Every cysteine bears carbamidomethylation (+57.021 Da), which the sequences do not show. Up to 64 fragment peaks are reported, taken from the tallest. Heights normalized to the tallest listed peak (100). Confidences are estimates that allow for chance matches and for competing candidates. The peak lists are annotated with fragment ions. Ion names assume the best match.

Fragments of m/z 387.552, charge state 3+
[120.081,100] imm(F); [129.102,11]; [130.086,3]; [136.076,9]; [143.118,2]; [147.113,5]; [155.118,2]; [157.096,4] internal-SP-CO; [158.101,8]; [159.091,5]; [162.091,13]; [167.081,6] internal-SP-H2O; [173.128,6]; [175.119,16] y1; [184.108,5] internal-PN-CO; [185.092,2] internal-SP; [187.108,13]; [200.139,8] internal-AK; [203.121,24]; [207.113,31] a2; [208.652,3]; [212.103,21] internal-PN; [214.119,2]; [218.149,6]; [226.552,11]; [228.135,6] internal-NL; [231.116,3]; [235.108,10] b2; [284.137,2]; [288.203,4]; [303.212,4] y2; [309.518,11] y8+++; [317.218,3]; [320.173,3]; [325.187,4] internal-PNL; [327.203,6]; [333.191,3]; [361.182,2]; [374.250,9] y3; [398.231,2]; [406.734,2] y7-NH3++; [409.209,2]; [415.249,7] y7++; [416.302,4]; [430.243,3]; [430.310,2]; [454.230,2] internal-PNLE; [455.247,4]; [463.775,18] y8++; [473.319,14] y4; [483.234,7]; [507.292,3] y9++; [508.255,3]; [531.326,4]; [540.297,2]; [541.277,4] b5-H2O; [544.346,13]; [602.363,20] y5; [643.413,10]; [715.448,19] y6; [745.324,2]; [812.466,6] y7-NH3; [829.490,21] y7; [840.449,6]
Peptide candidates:
#1 FSPNLEVAKR [99%]
PTMs: none
Formula: C52H85N15O15
Explained intensity: 62%
Cleavages seen: 9 of 9
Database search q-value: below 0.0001
Observed mass: 1159.634 Da
Peptide ends: one end was not made by the enzyme
Residues the ladder does not order: none

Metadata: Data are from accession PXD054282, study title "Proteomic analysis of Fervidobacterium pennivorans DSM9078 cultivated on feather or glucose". Species: Fervidobacterium pennivorans DSM 9078. Conditions of this sample: strain: DSM 9078; genome: CP003260. Proteins were subjected to digestion with trypsin. The mass spectrometer used for acquisition was Orbitrap Exploris 480.